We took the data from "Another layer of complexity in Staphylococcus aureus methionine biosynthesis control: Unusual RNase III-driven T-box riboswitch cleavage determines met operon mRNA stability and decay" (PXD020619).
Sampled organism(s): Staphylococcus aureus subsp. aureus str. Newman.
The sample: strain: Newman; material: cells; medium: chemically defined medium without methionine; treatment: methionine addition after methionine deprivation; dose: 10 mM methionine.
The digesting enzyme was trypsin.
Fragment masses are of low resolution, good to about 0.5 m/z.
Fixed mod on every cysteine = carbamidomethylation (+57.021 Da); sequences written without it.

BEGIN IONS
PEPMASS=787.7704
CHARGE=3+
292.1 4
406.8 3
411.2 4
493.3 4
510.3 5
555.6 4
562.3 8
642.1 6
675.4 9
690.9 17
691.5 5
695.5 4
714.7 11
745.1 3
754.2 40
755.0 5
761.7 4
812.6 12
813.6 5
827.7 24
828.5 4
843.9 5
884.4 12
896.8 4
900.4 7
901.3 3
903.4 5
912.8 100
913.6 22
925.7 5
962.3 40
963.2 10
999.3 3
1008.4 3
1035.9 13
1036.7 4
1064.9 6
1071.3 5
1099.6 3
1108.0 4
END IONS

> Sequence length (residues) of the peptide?
Its length is 22 residues.

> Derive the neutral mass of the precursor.
(m/z − 1.00728) × 3 = 2360.289 Da.

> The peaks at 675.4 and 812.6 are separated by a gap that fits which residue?
With a residue mass of 137.1, histidine (H) matches the gap of 137.2.

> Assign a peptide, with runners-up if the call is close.
YGAFVGLFPGKDALLHISQISK
Match confidence: 0.99

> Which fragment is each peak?
b3 at 292.1, y7++ at 406.8, a4 at 411.2, y10++ at 555.6, y5 at 562.3, y6 at 675.4, y19+++ at 690.9, y20+++ at 714.7, y14++ at 754.2, y7 at 812.6, y7 isotope at 813.6, y15++ at 827.7, y16++ at 884.4, y17++ at 912.8, y8 at 925.7, y18++ at 962.3, b19++ at 1008.4, y19++ at 1035.9, b20++ at 1064.9, y20++ at 1071.3

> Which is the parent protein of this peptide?
Polyribonucleotide nucleotidyltransferase (pnp, A6QGH3), residues 639 to 660.

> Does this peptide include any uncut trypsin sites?
1: after K11.

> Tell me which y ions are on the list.
y5, y6, y7, y8, y10, y14, y15, y16, y17, y18, y19 and y20.

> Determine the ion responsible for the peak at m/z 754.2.
The peak at m/z 754.2 comes from y14++, that is, the last 14 residues (PGKDALLHISQISK), charge 2+.